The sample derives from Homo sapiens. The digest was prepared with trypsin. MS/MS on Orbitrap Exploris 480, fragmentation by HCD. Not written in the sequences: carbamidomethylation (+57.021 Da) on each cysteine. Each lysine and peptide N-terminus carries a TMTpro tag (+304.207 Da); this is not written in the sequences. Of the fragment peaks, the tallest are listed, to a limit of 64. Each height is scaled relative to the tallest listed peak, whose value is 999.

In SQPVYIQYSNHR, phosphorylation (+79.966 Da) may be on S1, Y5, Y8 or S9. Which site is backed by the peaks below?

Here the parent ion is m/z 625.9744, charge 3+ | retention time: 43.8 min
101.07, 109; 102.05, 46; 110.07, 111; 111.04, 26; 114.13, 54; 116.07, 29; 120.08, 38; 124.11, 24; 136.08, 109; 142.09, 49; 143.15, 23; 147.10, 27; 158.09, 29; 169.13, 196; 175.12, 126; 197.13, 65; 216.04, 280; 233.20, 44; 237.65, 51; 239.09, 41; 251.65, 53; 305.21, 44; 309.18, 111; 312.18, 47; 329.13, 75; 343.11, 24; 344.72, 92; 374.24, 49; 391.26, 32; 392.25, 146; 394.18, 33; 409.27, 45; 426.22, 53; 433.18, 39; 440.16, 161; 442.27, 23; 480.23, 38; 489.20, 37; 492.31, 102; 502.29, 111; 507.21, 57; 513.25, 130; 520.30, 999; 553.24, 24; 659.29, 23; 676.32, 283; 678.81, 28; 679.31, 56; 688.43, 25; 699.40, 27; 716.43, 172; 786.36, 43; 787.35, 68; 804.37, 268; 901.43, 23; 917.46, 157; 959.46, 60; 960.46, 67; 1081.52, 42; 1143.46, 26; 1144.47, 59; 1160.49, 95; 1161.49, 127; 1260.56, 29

Take y5 at 676.32, y6 at 804.37 and y7 at 917.46: this evidence fits Y5 and not Y8. Compatible with b1 at 392.25, b2 at 520.30 and b4 at 716.43: Y5. Not compatible: S1. A modification at Y5 accounts for y5 at 676.32, y6 at 804.37 and y7 at 917.46, whereas one at S9 does not. So it is Y5: SQPVY(+79.97)IQYSNHR.

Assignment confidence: 99%
Fragment annotation: 520.30 b2 | 676.32 y5 | 216.04 immonium Y(ph) | 804.37 y6 | 169.13 internal PV-CO | 716.43 b4 | 440.16 internal PVY(+79.97) | 917.46 y7 | 392.25 b1 | 513.25 y4 | 1161.49 y8 isotope | 175.12 y1 | 502.29 b2-H2O | 110.07 immonium H | 136.08 immonium Y | 101.07 immonium Q | 492.31 a2 | 1160.49 y8 | 787.35 y6-NH3 | 960.46 b5 isotope | 197.13 internal PV | 959.46 b5 | 426.22 y3 | 312.18 y2 | 305.21 intact tag | 786.36 y6-H2O | 394.18 y6-NH3++ | 158.09 y1-NH3 | 678.81 y10++ | 699.40 b4-NH3 | 1143.46 y8-NH3 | 688.43 a4 | 343.11 internal VY(+79.97) | 553.24 internal PVY(+79.97)I | 659.29 y5-NH3